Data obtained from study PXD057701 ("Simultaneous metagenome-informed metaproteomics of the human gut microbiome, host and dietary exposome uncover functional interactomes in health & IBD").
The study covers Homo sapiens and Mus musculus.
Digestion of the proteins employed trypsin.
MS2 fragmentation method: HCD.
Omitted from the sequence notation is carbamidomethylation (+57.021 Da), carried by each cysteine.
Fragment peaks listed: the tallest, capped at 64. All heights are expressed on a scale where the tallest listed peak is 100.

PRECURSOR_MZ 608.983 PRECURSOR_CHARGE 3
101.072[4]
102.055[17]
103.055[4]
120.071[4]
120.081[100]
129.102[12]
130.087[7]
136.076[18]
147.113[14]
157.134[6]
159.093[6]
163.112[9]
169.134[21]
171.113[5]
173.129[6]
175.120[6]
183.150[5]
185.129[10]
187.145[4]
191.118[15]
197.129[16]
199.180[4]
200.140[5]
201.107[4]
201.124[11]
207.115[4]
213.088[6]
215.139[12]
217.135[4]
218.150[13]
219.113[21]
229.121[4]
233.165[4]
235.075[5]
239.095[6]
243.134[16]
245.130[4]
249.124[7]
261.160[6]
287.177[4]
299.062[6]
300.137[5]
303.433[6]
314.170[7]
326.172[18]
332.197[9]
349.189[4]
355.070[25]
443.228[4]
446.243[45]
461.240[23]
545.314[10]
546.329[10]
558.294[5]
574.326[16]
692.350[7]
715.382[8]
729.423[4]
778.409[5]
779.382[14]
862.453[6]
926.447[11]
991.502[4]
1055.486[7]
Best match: FALEIPVEFSM(+15.99)VPMAK
Estimated probability: 0.99
Alternatives: nothing close
PTMs: oxidation on M11 | Theoretical neutral mass: 1823.9202 Da | Protein's organism: Mus musculus | Order taken from the database: F1-A2, P6-V7
Matched peaks: y1 (147.11); y2 (218.15); y3 (349.19); y4 (446.24); y5 (545.31); y6 (692.35); y7 (779.38); y8 (926.45); y9 (1055.49); b2 (219.11); b3 (332.20); b4 (461.24); b5 (574.33); y1-18 (129.10); y1-17 (130.09); y2-18 (200.14); y2-17 (201.12); y7-64 (715.38); y8-64 (862.45); b4-18 (443.23); a2 (191.12); a5 (546.33); int(AL-28) (157.13); int(PV-28) (169.13); int(AL) (185.13); int(PV) (197.13); int(LE-28) (215.14); int(SM(+15.99)) (235.08); int(LE) (243.13); int(PMA) (300.14); int(ALE) (314.17); int(PVE) (326.17); immonium E (102.06); immonium F (120.08)